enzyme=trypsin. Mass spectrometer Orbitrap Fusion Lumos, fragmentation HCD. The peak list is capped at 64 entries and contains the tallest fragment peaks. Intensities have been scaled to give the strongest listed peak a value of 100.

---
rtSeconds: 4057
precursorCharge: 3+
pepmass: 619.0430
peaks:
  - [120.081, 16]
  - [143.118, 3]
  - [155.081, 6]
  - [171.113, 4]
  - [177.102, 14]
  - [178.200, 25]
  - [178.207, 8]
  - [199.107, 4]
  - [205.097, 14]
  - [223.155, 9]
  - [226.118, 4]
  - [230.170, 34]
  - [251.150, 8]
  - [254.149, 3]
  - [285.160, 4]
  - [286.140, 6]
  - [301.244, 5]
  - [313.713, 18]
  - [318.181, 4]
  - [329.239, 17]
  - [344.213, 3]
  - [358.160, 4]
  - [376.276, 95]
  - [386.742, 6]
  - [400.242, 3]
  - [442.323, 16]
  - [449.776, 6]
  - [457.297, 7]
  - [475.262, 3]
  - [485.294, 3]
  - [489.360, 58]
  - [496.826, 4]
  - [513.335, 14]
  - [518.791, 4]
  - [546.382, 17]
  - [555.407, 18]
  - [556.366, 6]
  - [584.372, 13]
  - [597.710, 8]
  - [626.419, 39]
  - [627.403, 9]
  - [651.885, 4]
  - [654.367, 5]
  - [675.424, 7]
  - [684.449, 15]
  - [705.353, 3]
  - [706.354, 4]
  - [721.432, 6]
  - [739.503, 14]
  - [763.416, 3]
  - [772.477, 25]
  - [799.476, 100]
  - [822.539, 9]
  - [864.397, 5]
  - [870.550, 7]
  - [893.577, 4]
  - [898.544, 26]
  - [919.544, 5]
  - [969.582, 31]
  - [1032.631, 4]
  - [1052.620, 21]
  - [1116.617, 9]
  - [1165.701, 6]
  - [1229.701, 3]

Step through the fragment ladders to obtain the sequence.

Precursor record: m/z 619.0430 | charge 3+ | neutral mass 1854.107 Da.

y ladder, starting at 19.018 for water plus a proton, read from the C-terminus:
y1 376.276: +357.258 = K(+229.16)
y2 489.360: +113.084 = L/I
y3 626.419: +137.059 = H
y4 739.503: +113.084 = L/I
MH+ exceeds the last y ion by 1115.61, corresponding to a gap that this step does not resolve

The b-ion series, read from the N-terminus, with a start of 1.007 (one proton):
b1 329.239: +328.232 = V with the terminal +229.16
b2 442.323: +113.084 = L/I
b3 555.407: +113.084 = L/I
b4 684.449: +129.042 = E
b5 799.476: +115.027 = D
b6 898.544: +99.068 = V
b7 969.582: +71.038 = A
b8 1116.617: +147.035 = M(+15.99)
b9 1229.701: +113.084 = L/I
MH+ less water exceeds the last b ion by 607.40, corresponding to a gap that this step does not resolve

The spectrum is assigned to [TMT6plex]-VILEDVAM[Oxidation]LHIK[TMT6plex], calculated mass 1854.105 Da. Caveat: nothing in these steps tells L from I.

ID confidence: near certain
Annotation: {"b5": 799.476, "y1": 376.276, "y2": 489.360, "y3": 626.419, "tag ion": 230.170, "b7": 969.582, "b6": 898.544, "b8-CH4SO": 1052.620, "y3++": 313.713, "b3": 555.407, "b1": 329.239, "b2": 442.323, "b4": 684.449, "y4": 739.503, "int. LH-CO": 223.155, "y5-CH4SO": 822.539, "b8": 1116.617, "int. LH": 251.150, "p-CH4SO+++": 597.710, "a6": 870.550, "int. DVA": 286.140, "b9-CH4SO": 1165.701, "a1": 301.244, "y6-CH4SO": 893.577, "int. LED": 358.160, "int. VA": 171.113, "b9": 1229.701, "int. VA-CO": 143.118}